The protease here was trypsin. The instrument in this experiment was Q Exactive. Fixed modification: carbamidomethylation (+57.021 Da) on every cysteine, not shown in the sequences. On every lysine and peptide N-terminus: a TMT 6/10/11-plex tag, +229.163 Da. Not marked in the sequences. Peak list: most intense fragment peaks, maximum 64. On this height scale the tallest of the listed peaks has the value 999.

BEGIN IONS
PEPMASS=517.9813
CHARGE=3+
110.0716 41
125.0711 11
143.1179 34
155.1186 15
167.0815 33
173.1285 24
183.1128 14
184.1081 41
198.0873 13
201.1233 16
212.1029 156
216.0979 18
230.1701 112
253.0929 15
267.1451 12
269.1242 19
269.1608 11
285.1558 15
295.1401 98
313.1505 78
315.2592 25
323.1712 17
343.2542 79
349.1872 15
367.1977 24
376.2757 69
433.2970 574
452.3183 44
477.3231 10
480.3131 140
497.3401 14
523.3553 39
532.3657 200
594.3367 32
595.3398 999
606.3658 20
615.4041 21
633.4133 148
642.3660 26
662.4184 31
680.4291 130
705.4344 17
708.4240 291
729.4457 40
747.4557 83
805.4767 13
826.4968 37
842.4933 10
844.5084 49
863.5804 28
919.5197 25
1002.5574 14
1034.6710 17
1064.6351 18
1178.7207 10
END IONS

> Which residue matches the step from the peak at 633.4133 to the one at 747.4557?
The match is asparagine (N): gap 114.0424, residue mass 114.0429.

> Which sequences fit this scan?
LHDIPNTVGK (99%)

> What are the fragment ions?
376.2757 y1+, 433.2970 y2+, 532.3657 y3+, 633.4133 y4+, 747.4557 y5+, 844.5084 y6+, 343.2542 b1+, 480.3131 b2+, 595.3398 b3+, 708.4240 b4+, 805.4767 b5+, 919.5197 b6+, 615.4041 y4-H2O+, 729.4457 y5-H2O+, 826.4968 y6-H2O+, 1002.5574 b7-H2O+, 315.2592 a1+, 452.3183 a2+, 680.4291 a4+, 173.1285 internal-TV-CO, 183.1128 internal-TV-H2O, 184.1081 internal-PN-CO, 198.0873 internal-NT-H2O, 201.1233 internal-TV, 212.1029 internal-PN, 216.0979 internal-NT, 253.0929 internal-HD, 295.1401 internal-PNT-H2O, 313.1505 internal-PNT, 110.0716 imm. H, 230.1701 intact tag

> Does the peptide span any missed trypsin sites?
No, none.